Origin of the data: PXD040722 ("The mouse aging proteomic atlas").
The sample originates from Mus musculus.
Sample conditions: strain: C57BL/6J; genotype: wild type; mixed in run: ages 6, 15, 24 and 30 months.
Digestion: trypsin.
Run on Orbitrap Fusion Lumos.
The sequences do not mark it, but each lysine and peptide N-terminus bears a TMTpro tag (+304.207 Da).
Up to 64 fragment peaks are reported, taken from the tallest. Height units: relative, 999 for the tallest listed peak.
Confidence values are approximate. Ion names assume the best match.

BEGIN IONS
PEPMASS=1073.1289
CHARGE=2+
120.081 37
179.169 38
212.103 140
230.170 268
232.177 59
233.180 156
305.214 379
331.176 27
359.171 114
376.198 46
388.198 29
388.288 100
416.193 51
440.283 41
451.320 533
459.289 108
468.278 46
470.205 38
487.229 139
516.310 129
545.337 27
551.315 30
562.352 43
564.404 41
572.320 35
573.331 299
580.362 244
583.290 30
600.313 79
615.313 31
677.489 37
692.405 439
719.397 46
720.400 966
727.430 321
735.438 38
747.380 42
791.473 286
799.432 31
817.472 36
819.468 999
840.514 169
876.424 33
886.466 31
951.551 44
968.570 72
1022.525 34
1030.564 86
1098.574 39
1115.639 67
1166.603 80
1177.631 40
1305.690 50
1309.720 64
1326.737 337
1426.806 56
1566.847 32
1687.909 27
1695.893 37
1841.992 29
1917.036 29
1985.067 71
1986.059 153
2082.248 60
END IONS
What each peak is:
y1 +K	451.320
y2 +L	564.404
y3 +L	677.489
b1 +Y	468.278
b2 +M[Oxidation]	615.313
b4 +LA	799.432
b5 +S	886.466
b2-CH4SO	551.315
b4-CH4SO	735.438
a1	440.283
whole tag	305.214
Match: YM[Oxidation]LASPDVASILLK, 90%
Calculated mass: 2144.2412 Da
Mass error: +0.9 ppm
Share of listed intensity explained: 15%
Bonds covered: 7 of 13
Protein: Sodium/myo-inositol cotransporter (Slc5a3, Q9JKZ2)
Protein's organism: Mus musculus
Residues the ladder does not order: L3-A4, P6-I11